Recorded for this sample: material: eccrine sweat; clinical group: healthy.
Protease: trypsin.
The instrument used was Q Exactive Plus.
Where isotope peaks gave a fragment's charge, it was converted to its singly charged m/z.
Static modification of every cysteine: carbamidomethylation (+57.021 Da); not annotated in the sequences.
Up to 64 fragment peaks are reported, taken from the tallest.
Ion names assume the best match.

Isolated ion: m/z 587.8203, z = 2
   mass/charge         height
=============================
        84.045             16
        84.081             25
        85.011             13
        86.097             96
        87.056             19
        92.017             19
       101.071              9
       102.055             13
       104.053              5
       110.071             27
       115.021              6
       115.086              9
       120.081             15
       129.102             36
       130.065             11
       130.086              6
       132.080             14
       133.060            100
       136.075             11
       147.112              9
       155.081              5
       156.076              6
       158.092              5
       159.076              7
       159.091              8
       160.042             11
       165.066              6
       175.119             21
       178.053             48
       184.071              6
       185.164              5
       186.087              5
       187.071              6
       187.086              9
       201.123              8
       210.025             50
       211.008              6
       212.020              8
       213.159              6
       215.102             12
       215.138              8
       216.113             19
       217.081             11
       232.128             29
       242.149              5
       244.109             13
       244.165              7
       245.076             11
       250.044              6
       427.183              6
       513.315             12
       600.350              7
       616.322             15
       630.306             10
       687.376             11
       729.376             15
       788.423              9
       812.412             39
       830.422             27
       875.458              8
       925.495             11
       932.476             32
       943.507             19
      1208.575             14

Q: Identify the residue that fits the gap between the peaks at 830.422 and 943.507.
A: The gap comes to 113.085. The residue that fits is leucine or isoleucine (L/I), residue mass 113.084.

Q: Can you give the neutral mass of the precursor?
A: First m/z − 1.00728, then × 2: 1173.626 Da.

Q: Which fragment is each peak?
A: 84.05 = immonium E-H2O; 84.08 = immonium K-NH3; 86.10 = immonium L/I; 87.06 = immonium N; 102.06 = immonium E; 133.06 = y1; 215.10 = y2-NH3; 232.13 = y2; 630.31 = b6; 729.38 = b7; 812.41 = b8-H2O; 830.42 = b8; 925.50 = b9-H2O; 943.51 = b9

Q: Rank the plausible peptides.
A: TKGVDEVTIVN
Assignment confidence: 99%

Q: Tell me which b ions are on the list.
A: b6, b7, b8 and b9.

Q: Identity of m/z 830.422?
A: m/z 830.422 is assigned as b8, that is, the first 8 residues (TKGVDEVT), charge 1+.